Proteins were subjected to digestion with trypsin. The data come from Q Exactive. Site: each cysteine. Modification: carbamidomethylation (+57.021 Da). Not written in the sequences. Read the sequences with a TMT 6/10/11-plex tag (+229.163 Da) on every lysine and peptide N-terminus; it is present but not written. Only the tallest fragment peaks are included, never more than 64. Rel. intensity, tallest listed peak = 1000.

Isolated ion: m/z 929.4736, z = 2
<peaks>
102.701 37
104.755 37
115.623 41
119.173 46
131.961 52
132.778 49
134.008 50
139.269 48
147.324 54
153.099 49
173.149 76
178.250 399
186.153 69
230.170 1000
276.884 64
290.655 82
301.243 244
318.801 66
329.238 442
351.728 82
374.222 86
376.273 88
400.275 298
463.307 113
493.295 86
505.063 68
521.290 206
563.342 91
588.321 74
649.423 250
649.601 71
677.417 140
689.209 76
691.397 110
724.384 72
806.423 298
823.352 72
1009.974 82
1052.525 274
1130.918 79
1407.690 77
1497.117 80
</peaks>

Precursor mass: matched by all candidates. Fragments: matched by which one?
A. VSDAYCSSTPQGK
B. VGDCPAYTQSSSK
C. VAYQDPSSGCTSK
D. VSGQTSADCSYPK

VAYQDPSSGCTSK, listed as C.

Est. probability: 99%
Peaks accounted for: [(230.17, "whole tag"), (301.24, "a1"), (329.24, "b1"), (376.27, "y1"), (400.28, "b2"), (463.31, "y2"), (563.34, "b3"), (691.40, "b4"), (724.38, "y4"), (806.42, "b5"), (1052.53, "y8")]